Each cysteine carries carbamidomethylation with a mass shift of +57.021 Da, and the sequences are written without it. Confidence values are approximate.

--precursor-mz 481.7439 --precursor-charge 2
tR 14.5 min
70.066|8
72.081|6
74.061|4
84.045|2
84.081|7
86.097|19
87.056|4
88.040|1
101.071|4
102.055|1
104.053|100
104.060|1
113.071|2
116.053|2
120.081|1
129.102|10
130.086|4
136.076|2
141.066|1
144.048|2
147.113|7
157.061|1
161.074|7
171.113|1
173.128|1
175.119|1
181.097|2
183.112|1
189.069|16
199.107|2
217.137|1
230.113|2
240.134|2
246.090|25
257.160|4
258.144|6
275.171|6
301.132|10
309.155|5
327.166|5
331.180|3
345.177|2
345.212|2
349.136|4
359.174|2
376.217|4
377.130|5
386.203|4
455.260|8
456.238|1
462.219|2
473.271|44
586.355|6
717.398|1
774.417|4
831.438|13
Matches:
1. MGGMIPTQK: secure
Modifications: none
Formula: C40H71N11O12S2
Precursor error: +0.8 ppm
Intensity explained: 86%
Cleavages seen: 8 of 8
Observed mass: 961.473 Da
Order not fixed by the main ion series: none
Fragment assignments: immonium P at 70.07, immonium T at 74.06, immonium Q-17 at 84.05, immonium K-17 at 84.08, immonium L/I at 86.10, immonium Q at 101.07, immonium M at 104.05, y_1-18 at 129.10, y_1-17 at 130.09, y_1 at 147.11, a_2 at 161.07, internal PT-28 at 171.11, internal PT-18 at 181.10, b_2 at 189.07, internal PT at 199.11, internal TQ at 230.11, b_3 at 246.09, y_2-18 at 257.16, y_2-17 at 258.14, y_2 at 275.17, internal PTQ-18 at 309.16, internal PTQ at 327.17, a_4 at 349.14, internal GGMI at 359.17, y_3 at 376.22, b_4 at 377.13, y_4-18 at 455.26, y_4 at 473.27, y_5 at 586.36, y_6 at 717.40, y_7 at 774.42, y_8 at 831.44

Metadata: Digestion of the proteins employed trypsin. Measured on Q Exactive (HCD).